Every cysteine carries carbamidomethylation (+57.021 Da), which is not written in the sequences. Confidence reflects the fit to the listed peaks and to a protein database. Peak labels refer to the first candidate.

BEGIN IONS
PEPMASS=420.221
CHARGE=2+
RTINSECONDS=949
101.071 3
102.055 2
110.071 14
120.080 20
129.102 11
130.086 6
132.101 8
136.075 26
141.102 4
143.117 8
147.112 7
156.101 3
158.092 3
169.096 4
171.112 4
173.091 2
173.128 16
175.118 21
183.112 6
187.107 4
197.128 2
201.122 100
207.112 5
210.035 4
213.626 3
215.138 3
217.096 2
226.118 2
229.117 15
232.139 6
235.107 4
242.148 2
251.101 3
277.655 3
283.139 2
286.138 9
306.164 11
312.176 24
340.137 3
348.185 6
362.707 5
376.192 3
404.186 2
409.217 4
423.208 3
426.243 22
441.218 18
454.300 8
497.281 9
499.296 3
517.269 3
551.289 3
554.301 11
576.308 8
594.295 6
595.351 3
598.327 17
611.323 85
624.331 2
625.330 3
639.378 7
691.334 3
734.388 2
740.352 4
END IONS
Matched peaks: 175.118 [y1 +R], 312.176 [y2 +H], 441.218 [y3 +E], 554.301 [y4 +L], 277.655 [y4^2], 611.323 [y5 +G], 306.164 [y5^2], 362.707 [y6^2 +L], 229.117 [b2 +DL], 286.138 [b3 +G], 158.092 [y1-NH3], 423.208 [y3-H2O], 594.295 [y5-NH3], 201.122 [a2], 143.117 [int LG-CO], 171.112 [int LG], 102.055 [Imm-E], 110.071 [Imm-H]
Top candidate: DLGLEHR
Certainty: 0.99
Close rivals: -
Modified residues: none
Molecular formula: C35H58N12O12
Backbone bonds with an ion: 6 of 6
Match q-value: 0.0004
Observed mass: 838.427 Da
Cleavage: one end was not made by the enzyme

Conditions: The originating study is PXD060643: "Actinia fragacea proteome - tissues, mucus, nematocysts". Species: Actinia fragacea. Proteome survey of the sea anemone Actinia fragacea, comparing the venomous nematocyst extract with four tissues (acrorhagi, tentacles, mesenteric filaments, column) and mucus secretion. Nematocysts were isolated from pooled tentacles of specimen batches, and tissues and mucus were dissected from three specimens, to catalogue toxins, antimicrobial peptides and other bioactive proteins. Recorded for this sample: extract: SDT buffer protein extract, trypsin digest. Protein cleavage by trypsin. Recorded with HCD fragmentation (instrument: Q Exactive HF).